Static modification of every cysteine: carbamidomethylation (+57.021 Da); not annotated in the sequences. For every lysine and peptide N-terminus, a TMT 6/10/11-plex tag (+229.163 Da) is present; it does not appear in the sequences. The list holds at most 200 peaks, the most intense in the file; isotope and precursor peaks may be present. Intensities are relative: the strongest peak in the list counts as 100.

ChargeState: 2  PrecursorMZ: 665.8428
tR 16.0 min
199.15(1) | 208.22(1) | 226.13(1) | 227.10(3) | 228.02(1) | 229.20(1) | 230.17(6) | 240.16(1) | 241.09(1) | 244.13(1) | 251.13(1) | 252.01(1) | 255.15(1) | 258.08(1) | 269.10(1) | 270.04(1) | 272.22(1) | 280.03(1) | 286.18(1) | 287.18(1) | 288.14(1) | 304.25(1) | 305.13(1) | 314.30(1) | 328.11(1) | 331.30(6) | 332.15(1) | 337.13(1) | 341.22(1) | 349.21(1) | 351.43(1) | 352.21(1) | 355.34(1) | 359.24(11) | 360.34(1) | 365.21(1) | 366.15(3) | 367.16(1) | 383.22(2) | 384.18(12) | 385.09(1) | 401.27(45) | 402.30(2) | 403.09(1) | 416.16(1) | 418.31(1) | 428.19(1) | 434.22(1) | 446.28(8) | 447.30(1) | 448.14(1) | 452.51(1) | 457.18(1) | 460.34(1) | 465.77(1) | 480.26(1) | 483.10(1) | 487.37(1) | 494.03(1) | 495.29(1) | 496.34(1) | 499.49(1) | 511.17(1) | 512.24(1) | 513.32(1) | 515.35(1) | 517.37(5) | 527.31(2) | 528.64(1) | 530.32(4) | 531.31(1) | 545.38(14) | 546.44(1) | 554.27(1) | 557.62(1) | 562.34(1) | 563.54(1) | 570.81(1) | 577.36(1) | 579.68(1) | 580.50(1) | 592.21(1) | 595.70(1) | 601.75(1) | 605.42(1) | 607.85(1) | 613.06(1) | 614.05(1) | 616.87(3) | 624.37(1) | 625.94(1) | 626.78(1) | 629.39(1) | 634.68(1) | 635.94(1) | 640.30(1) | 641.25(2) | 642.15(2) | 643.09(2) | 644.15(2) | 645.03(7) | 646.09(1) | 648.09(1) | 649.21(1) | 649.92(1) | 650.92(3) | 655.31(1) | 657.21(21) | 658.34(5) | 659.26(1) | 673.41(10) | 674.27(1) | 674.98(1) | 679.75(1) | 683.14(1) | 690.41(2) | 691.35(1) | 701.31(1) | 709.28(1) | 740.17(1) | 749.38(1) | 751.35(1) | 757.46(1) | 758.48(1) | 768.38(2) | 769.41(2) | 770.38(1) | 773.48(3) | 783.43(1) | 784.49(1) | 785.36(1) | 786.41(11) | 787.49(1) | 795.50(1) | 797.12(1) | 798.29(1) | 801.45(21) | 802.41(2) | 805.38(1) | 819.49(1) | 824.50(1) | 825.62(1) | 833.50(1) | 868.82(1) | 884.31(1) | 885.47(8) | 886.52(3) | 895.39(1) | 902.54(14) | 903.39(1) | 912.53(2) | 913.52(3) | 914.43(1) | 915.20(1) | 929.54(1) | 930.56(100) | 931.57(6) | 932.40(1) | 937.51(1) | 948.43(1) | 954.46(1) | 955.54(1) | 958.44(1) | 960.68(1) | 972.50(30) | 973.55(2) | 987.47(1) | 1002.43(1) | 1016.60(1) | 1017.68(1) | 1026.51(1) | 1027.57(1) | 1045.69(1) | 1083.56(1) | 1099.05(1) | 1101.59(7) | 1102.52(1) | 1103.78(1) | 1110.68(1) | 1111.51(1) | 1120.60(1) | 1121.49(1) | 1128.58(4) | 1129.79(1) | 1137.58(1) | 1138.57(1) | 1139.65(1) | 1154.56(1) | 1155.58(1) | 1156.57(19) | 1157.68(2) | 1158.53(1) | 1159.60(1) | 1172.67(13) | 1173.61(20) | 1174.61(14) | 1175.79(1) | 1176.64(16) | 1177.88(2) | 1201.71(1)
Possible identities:
#1 ESVQQEPER	very strong, 99%
Molecular formula: C52[13C]4H92N15[15N]O21
Source protein: Ubiquitin-conjugating enzyme E2 E2 (UBE2E2, Q96LR5)
Species: Homo sapiens
Order taken from the database: P7-E8
Peaks accounted for: 401.27 [y3] | 530.32 [y4] | 786.41 [y6] | 885.47 [y7] | 972.50 [y8] | 359.24 [b1] | 446.28 [b2] | 545.38 [b3] | 673.41 [b4] | 801.45 [b5] | 930.56 [b6] | 1156.57 [b8] | 383.22 [y3-H2O] | 384.18 [y3-NH3] | 641.25 [y5-NH3] | 912.53 [b6-H2O] | 913.52 [b6-NH3] | 331.30 [a1] | 517.37 [a3] | 773.48 [a5] | 902.54 [a6] | 1128.58 [a8] | 360.34 [b1 isotope] | 385.09 [y3-NH3 isotope] | 402.30 [y3 isotope] | 447.30 [b2 isotope] | 531.31 [y4 isotope] | 546.44 [b3 isotope] | 674.27 [b4 isotope] | 787.49 [y6 isotope] | 802.41 [b5 isotope] | 886.52 [y7 isotope] | 914.43 [b6-NH3 isotope] | 931.57 [b6 isotope] | 973.55 [y8 isotope] | 1157.68 [b8 isotope]

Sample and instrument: This sample is of Homo sapiens origin. Conditions of this sample: fraction: 2. Digestion of the proteins employed trypsin. Acquisition details: instrument Orbitrap Fusion Lumos, fragmentation CID. Fragment m/z values are accurate only to about 0.5.